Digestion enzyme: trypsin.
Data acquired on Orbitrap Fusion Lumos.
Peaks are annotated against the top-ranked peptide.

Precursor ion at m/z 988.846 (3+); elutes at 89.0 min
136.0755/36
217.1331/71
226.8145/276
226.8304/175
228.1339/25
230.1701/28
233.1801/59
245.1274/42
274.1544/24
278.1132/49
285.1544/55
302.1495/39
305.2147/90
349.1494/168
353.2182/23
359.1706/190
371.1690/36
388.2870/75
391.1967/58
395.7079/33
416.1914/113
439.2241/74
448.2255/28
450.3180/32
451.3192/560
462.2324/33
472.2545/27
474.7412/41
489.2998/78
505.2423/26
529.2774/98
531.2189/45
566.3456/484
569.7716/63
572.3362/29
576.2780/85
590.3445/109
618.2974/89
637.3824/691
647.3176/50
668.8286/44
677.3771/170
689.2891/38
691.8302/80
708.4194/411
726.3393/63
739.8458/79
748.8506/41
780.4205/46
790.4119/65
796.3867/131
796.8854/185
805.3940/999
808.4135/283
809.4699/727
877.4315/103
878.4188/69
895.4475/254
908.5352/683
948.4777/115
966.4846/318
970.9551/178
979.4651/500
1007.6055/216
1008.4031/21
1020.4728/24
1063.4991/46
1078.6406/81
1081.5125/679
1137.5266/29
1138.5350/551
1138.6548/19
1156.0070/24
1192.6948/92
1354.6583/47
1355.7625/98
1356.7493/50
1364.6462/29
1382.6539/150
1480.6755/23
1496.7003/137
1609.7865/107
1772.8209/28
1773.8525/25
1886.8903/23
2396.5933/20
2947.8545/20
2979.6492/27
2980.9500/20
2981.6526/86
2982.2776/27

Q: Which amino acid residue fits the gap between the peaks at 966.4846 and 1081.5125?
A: The spacing of 115.0279 matches aspartate (D), whose residue mass is 115.0269.

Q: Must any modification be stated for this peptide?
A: Yes, report a TMTpro tag on the N-terminus and a TMTpro tag on K23.

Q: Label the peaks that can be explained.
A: 451.3192 -> y1 +K(tmtpro) | 566.3456 -> y2 +D | 637.3824 -> y3 +A | 708.4194 -> y4 +A | 809.4699 -> y5 +T | 908.5352 -> y6 +V | 1007.6055 -> y7 +V | 1078.6406 -> y8 +A | 1192.6948 -> y9 +N | 489.2998 -> b2 +(tmtpro)-PS | 590.3445 -> b3 +T | 677.3771 -> b4 +S | 808.4135 -> b5 +M | 895.4475 -> b6 +S | 966.4846 -> b7 +A | 1081.5125 -> b8 +D | 1138.5350 -> b9 +G | 1382.6539 -> b11 +PF | 1496.7003 -> b12 +N | 1609.7865 -> b13 +L | 1886.8903 -> b15 +YN | 572.3362 -> b3-18 | 790.4119 -> b5-18 | 877.4315 -> b6-18 | 948.4777 -> b7-18 | 1063.4991 -> b8-18 | 1364.6462 -> b11-18 | 780.4205 -> a5 | 1354.6583 -> a11 | 217.1331 -> int(PF-28) | 228.1339 -> int(NL) | 245.1274 -> int(PF) | 278.1132 -> int(YN) | 285.1544 -> int(NAV) | 302.1495 -> int(GPF) | 349.1494 -> int(YNA) | 359.1706 -> int(PFN) | 391.1967 -> int(NLY) | 416.1914 -> int(GPFN) | 462.2324 -> int(LYNA) | 472.2545 -> int(PFNL) | 505.2423 -> int(NLYN) | 136.0755 -> immonium Y | 305.2147 -> whole tag

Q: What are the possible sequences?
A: (tmtpro)-PSTSMSADGPFNLYNAVVTAADK(tmtpro) (secure)